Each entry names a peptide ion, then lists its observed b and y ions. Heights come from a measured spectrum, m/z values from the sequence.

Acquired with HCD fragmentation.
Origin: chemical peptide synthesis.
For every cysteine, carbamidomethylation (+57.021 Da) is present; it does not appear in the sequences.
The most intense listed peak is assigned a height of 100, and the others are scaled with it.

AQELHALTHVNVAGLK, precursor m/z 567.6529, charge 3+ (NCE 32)
147.113 | 33.0 y1
200.103 | 74.0 b2
260.197 | 9.0 y2
317.218 | 17.0 y3
325.666 | 1.0 b6^2+
329.146 | 37.0 b3
388.255 | 17.0 y4
419.251 | 26.0 y8^2+
442.230 | 4.0 b4
469.775 | 16.0 y9^2+
487.324 | 6.0 y5
501.262 | 27.0 b9^2+
526.317 | 8.0 y10^2+
550.796 | 8.0 b10^2+
561.835 | 34.0 y11^2+
579.289 | 9.0 b5
601.367 | 49.0 y6
607.817 | 32.0 b11^2+
630.365 | 100.0 y12^2+
650.326 | 10.0 b6
657.352 | 18.0 b12^2+
686.907 | 47.0 y13^2+
692.870 | 7.0 b13^2+
700.435 | 46.0 y7
721.381 | 28.0 b14^2+
751.428 | 99.0 y14^2+
763.410 | 8.0 b7
777.923 | 3.0 b15^2+
815.457 | 4.0 y15^2+
837.494 | 21.0 y8
864.457 | 16.0 b8
938.542 | 24.0 y9
1001.516 | 4.0 b9
1051.626 | 20.0 y10
1122.663 | 18.0 y11
1259.722 | 2.0 y12

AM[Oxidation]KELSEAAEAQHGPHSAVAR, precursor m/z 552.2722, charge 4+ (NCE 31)
175.119 | 12.5 y1
219.080 | 9.7 b2
246.156 | 5.6 y2
320.680 | 4.2 y6^2+
338.670 | 4.2 b6^2+
377.532 | 11.1 y11^3+
397.717 | 15.3 y8^2+
403.192 | 9.7 b7^2+
416.262 | 9.7 y4
420.546 | 11.1 y12^3+
438.710 | 16.7 b8^2+
444.225 | 29.2 y13^3+
466.246 | 73.6 y9^2+
467.904 | 31.9 y14^3+
474.229 | 6.9 b9^2+
476.217 | 8.3 b4
503.294 | 19.4 y5
530.276 | 9.7 y10^2+
539.929 | 6.9 y16^3+
565.794 | 93.1 y11^2+
589.301 | 15.3 b5
620.638 | 5.6 y18^3+
630.316 | 91.7 y12^2+
663.336 | 36.1 y19^3+
665.834 | 100.0 y13^2+
676.333 | 9.7 b6
701.353 | 59.7 y14^2+
735.338 | 4.2 b14^2+
737.405 | 25.0 y7
765.874 | 11.1 y15^2+
794.427 | 45.8 y8
805.376 | 19.4 b7
809.390 | 13.9 y16^2+
865.932 | 6.9 y17^2+
876.413 | 18.1 b8
895.910 | 4.2 b17^2+
930.453 | 9.7 y18^2+
931.486 | 25.0 y9
947.450 | 8.3 b9

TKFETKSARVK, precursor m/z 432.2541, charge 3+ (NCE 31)
147.113 | 4.0 y1
230.150 | 18.0 b2
280.679 | 5.0 y5^2+
344.727 | 4.0 y6^2+
377.218 | 3.0 b3
395.251 | 25.0 y7^2+
459.772 | 8.0 y8^2+
473.319 | 7.0 y4
506.261 | 4.0 b4
525.291 | 4.0 b9^2+
533.306 | 100.0 y9^2+
560.352 | 44.0 y5
597.354 | 17.0 y10^2+
607.309 | 2.0 b5
688.446 | 6.0 y6
789.494 | 10.0 y7
918.537 | 2.0 y8

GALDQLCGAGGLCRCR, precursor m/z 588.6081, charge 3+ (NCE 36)
129.066 | 11.0 b2
175.119 | 12.0 y1
242.150 | 12.0 b3
335.150 | 5.0 y2
357.177 | 17.0 b4
439.708 | 8.0 y7^2+
475.226 | 8.0 y8^2+
485.235 | 2.0 b5
503.737 | 34.0 y9^2+
583.752 | 100.0 y10^2+
640.294 | 73.0 y11^2+
704.324 | 78.0 y12^2+
715.337 | 3.0 b14^2+
761.837 | 95.0 y13^2+
818.379 | 25.0 y14^2+

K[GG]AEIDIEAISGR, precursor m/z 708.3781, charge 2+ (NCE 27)
175.119 | 10.0 y1
232.140 | 4.0 y2
314.182 | 32.0 b2
319.172 | 26.0 y3
432.257 | 12.0 y4
443.225 | 38.0 b3
503.294 | 19.0 y5
556.309 | 20.0 b4
632.336 | 24.0 y6
671.336 | 10.0 b5
745.420 | 61.0 y7
784.420 | 5.0 b6
860.447 | 67.0 y8
973.531 | 54.0 y9
984.500 | 8.0 b8
1097.584 | 15.0 b9
1102.574 | 100.0 y10
1173.611 | 28.0 y11
1184.616 | 6.0 b10

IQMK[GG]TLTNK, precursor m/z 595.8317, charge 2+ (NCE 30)
147.113 | 8.0 y1
242.150 | 56.0 b2
261.156 | 15.0 y2
362.203 | 19.0 y3
373.190 | 4.0 b3
409.740 | 3.0 y6^2+
539.290 | 20.0 y8^2+
576.335 | 25.0 y5
615.328 | 4.0 b4
716.376 | 2.0 b5
818.473 | 28.0 y6
829.460 | 3.0 b6
930.508 | 3.0 b7
949.514 | 100.0 y7
1044.551 | 1.0 b8
1077.572 | 13.0 y8

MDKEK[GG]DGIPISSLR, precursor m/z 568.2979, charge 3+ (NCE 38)
175.119 | 12.0 y1
247.075 | 4.0 b2
288.203 | 2.0 y2
336.706 | 17.0 y6^2+
375.235 | 4.0 y3
462.267 | 60.0 y4
504.212 | 6.0 b4
575.351 | 32.0 y5
672.404 | 100.0 y6
746.350 | 2.0 b5
786.423 | 2.0 y13^2+
842.509 | 2.0 y8
861.377 | 3.0 b6
918.399 | 4.0 b7
1031.483 | 3.0 b8